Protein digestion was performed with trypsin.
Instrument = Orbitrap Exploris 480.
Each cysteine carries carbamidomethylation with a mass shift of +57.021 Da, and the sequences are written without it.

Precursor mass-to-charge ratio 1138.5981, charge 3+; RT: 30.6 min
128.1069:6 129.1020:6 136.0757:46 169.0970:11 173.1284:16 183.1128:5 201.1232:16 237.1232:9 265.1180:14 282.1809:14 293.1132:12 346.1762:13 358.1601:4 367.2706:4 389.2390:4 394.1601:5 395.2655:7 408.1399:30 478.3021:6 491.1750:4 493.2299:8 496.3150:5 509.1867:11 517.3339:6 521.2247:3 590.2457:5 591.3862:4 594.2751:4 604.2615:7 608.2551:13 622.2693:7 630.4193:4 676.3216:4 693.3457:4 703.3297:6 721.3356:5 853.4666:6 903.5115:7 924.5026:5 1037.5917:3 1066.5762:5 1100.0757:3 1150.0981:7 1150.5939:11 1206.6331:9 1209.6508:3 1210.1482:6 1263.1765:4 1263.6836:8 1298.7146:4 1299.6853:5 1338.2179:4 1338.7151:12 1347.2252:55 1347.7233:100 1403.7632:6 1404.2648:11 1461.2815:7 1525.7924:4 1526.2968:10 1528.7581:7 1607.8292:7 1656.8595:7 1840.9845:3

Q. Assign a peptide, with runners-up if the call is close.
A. VTYEDLPAIITIEDAIKNNSFYGSELKIEK
Estimated probability: 99%
Lower-ranked matches: nothing close

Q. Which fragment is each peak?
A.
129.1020: y1-H2O
136.0757: immonium Y
169.0970: int(PA)
173.1284: a2
183.1128: b2-H2O
201.1232: b2
237.1232: int(TY-CO)
265.1180: int(TY)
282.1809: int(LPA)
293.1132: int(YE)
346.1762: b3-H2O
358.1601: int(EDL)
389.2390: y3
394.1601: int(TYE)
395.2655: int(LPAI)
408.1399: int(YED)
493.2299: b4
496.3150: int(PAIIT)
509.1867: int(TYED)
517.3339: y4
521.2247: int(YEDL)
590.2457: b5-H2O
608.2551: b5
630.4193: y5
693.3457: a6
703.3297: b6-H2O
721.3356: b6
903.5115: y8
1066.5762: y9
1150.0981: y20^2
1150.5939: y20^2 M+1
1206.6331: y21^2
1263.1765: y22^2
1263.6836: y22^2 M+1
1298.7146: y23^2
1338.2179: y24-H2O^2
1338.7151: y24-NH3^2
1347.2252: y24^2
1347.7233: y24^2 M+1
1403.7632: y25^2
1404.2648: y25^2 M+1
1461.2815: y26^2
1525.7924: y27^2
1526.2968: y27^2 M+1
1528.7581: y13
1656.8595: y14
1840.9845: y16